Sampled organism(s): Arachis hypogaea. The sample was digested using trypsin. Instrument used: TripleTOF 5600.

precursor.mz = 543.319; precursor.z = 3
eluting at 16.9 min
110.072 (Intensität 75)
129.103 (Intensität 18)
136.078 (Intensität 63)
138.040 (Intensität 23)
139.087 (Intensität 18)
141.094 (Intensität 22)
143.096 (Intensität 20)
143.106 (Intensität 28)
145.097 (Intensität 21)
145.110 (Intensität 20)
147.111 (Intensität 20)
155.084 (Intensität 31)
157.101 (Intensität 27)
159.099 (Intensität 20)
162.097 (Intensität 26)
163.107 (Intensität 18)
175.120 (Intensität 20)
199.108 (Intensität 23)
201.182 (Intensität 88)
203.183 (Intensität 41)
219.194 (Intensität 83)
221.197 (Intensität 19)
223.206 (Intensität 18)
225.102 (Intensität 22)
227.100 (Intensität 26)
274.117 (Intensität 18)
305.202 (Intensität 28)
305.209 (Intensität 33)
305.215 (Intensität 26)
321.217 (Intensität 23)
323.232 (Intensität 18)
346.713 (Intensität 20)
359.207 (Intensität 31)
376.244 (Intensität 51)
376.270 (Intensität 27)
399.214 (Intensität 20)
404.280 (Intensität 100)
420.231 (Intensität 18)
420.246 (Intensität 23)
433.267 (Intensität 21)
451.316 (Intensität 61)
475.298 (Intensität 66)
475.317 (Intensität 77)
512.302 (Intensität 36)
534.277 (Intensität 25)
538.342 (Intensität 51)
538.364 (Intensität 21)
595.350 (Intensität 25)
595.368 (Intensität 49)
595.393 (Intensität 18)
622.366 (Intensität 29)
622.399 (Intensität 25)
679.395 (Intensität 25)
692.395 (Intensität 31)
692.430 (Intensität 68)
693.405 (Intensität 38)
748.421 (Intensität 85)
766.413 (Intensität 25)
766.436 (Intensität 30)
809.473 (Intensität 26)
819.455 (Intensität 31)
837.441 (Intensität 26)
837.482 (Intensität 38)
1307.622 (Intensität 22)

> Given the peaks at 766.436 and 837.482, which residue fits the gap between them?
gap=71.046; residue=alanine (A); residue mass=71.037

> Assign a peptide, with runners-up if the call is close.
[iTRAQ8plex]-VAFGSAVPGSK[iTRAQ8plex]
Posterior probability: 0.99

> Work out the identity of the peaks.
* 451.316 = y1 +K[iTRAQ8plex]
* 538.342 = y2 +S
* 595.368 = y3 +G
* 692.430 = y4 +P
* 346.713 = y4++
* 404.280 = b1 +[iTRAQ8plex]-V
* 475.317 = b2 +A
* 679.395 = b4 +FG
* 766.436 = b5 +S
* 837.482 = b6 +A
* 748.421 = b5-H2O
* 819.455 = b6-H2O
* 809.473 = a6
* 305.209 = intact tag